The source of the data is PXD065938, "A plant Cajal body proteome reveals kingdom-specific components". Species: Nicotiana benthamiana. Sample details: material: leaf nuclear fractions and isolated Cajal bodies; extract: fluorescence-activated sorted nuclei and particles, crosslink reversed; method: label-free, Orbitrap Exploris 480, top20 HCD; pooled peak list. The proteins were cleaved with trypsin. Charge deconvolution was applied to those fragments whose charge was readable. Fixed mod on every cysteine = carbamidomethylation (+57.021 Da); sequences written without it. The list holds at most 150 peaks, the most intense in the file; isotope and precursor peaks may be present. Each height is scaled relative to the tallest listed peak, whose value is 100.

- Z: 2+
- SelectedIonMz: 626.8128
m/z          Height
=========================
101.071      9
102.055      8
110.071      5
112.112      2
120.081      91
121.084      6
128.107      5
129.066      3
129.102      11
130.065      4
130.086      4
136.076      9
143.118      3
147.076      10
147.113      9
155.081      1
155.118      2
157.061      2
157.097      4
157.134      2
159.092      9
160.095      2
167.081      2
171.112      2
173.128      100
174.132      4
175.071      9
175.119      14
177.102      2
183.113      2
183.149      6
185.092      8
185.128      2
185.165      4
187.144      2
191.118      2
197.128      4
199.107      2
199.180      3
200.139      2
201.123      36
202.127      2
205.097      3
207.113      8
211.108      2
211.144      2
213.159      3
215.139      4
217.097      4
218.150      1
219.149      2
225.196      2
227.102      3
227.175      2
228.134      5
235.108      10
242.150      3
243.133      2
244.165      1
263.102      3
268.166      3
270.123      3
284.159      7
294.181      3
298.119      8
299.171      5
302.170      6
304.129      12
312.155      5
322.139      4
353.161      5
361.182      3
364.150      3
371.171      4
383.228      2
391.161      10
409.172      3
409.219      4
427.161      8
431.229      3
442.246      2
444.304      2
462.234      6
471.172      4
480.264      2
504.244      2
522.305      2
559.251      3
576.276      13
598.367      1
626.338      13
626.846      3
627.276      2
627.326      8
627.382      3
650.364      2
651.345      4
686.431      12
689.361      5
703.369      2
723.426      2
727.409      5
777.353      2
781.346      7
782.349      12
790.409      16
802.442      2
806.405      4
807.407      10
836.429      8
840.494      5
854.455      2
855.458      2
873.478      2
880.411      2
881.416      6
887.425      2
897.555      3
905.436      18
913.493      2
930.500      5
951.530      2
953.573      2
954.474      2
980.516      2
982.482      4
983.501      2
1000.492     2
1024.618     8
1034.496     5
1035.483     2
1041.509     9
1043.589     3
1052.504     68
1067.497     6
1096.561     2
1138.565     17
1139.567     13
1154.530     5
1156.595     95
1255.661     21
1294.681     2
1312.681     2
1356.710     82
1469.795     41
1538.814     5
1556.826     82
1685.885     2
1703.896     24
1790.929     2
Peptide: TVFDTINWEK
Match probability: 0.99
Modifications: none
Observed mass: 1251.611 Da
Order not fixed by the main ion series: T1-V2, W8-E9
Ion assignments: 102.055 is imm E, 120.081 is imm F, 121.084 is imm F M+1, 129.102 is y1-H2O, 130.086 is y1-NH3, 147.113 is y1, 159.092 is imm W, 160.095 is imm W M+1, 173.128 is a2, 174.132 is a2 M+1, 183.113 is b2-H2O, 201.123 is b2, 202.127 is b2 M+1, 364.150 is internal FDT, 462.234 is y3, 559.251 is y4-NH3, 576.276 is y4, 689.361 is y5, 790.409 is y6, 887.425 is y7-H2O, 905.436 is y7, 1034.496 is y8-H2O, 1035.483 is y8-NH3, 1052.504 is y8